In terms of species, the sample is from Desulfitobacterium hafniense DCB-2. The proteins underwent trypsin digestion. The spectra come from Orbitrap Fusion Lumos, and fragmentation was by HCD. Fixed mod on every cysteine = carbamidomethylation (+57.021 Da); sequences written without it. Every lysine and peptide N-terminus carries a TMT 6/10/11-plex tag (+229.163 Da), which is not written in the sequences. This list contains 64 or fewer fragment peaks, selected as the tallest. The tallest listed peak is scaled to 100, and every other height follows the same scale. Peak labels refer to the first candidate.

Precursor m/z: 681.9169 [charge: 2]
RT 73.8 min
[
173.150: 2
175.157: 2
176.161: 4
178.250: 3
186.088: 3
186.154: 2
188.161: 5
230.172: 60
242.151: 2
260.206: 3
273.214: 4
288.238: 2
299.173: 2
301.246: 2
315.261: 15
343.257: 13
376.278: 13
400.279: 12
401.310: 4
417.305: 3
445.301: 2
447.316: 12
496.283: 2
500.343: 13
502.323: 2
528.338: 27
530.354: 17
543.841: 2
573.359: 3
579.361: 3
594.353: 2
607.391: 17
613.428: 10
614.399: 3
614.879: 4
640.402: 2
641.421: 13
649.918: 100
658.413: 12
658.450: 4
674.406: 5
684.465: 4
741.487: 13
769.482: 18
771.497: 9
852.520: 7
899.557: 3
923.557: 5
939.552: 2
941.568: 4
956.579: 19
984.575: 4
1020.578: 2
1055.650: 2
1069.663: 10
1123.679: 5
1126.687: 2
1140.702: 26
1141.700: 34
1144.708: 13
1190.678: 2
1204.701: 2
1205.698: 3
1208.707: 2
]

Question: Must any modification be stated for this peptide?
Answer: Yes. Reportable: oxidation on M6.

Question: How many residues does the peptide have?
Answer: 8 residues long.

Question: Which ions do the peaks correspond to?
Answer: 376.278 y1, 447.316 y2, 594.353 y3, 1020.578 y7, 343.257 b1, 400.279 b2, 528.338 b3, 641.421 b4, 769.482 b5, 530.354 y3-CH4SO, 658.413 y4-CH4SO, 771.497 y5-CH4SO, 899.557 y6-CH4SO, 956.579 y7-CH4SO, 852.520 b6-CH4SO, 923.557 b7-CH4SO, 315.261 a1, 500.343 a3, 613.428 a4, 741.487 a5, 649.918 precursor-CH4SO(2+), 299.173 internal GQL, 230.172 tag ion

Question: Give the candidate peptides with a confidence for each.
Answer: LGQLQM[Oxidation]AK (firm, 99%)